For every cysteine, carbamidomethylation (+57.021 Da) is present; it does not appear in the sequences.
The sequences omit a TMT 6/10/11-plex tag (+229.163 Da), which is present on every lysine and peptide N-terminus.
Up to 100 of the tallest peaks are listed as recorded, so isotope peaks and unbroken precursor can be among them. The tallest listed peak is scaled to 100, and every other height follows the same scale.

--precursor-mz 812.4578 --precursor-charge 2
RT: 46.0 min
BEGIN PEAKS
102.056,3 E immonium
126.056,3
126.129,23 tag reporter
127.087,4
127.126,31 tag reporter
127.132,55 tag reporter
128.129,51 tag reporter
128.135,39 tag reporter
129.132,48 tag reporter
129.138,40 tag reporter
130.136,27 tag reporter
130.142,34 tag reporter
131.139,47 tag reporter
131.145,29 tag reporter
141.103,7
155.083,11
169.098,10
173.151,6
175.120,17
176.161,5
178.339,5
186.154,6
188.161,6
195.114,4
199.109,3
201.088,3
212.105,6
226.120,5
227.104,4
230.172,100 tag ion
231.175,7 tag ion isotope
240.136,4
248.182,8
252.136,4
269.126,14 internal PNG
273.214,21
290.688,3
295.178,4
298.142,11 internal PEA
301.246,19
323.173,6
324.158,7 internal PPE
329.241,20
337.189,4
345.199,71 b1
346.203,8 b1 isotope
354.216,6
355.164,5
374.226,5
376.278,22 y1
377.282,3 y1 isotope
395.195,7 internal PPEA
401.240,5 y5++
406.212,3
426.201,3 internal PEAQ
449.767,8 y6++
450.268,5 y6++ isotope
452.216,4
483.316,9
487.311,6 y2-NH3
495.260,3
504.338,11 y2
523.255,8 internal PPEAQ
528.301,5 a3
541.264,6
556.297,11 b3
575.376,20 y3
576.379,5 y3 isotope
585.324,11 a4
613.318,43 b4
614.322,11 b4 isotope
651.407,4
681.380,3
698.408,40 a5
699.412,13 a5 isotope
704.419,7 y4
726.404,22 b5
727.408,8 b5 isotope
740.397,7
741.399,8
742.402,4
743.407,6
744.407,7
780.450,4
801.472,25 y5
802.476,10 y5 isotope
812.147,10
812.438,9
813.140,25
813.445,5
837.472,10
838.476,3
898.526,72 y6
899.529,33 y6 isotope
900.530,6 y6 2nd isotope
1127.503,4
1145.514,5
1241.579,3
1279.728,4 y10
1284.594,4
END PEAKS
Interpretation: DPNGLPPEAQK (0.99)
Modified residues: only the fixed ones | Elemental formula: C66[13C]8H120N16[15N]2O22 | Theoretical neutral mass: 1622.9034 Da | Error: -1.4 ppm | Matched intensity: 75% | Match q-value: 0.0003 | Protein: Retinol-binding protein 4 (RBP4, P02753) | Residues the ladder does not order: P2-N3
Likely interfering peptide: VPGPAEGPAEPAAEASDEAERR [z=3] - 175.120 = y1, 483.316 = b3, 651.407 = b5, 780.450 = b6, 837.472 = b7

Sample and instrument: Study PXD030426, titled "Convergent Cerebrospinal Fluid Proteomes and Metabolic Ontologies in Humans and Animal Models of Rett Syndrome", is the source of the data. Organisms in this study: Homo sapiens and Rattus norvegicus. Tissue lysed in 8 M urea Tris buffer with protease and phosphatase inhibitors, trypsin digested overnight, TMT labelled and pooled; analysed on Orbitrap Fusion Lumos. Protein digestion was performed with trypsin. Measured on Orbitrap Fusion Lumos (HCD).